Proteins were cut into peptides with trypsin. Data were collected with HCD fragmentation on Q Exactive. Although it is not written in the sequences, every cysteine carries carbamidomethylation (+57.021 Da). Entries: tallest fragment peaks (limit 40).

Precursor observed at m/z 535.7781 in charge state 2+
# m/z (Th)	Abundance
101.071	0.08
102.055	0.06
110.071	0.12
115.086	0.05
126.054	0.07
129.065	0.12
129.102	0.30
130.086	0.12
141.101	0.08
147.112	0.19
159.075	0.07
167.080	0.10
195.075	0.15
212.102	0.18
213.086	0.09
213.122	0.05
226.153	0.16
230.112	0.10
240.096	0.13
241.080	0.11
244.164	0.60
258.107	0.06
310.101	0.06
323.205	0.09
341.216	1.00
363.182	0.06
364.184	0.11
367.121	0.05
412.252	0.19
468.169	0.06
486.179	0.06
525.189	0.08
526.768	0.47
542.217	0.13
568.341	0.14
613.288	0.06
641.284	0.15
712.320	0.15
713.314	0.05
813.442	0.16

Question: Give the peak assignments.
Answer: {"a_1": 101.071, "E immonium": 102.055, "y_1-H2O": 129.102, "y_1-NH3": 130.086, "y_1": 147.112, "internal GT": 159.075, "y_2-H2O": 226.153, "a_2": 230.112, "b_2-H2O": 240.096, "b_2-NH3": 241.080, "y_2": 244.164, "b_2": 258.107, "y_3-H2O": 323.205, "y_3": 341.216, "y_4": 412.252, "b_5-NH3": 486.179, "p-H2O(2+)": 526.768, "b_6-H2O": 542.217, "y_6": 568.341, "b_7-H2O": 641.284, "b_8-H2O": 712.320, "y_9": 813.442}

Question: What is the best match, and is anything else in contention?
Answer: QESGTGVAPPK, firm

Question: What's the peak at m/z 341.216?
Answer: The ion observed at m/z 341.216 is y_3. It represents the last 3 residues (PPK), charge 1+.

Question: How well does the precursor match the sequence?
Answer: The mass error is +1.2 ppm, as the calculated m/z is 535.7775.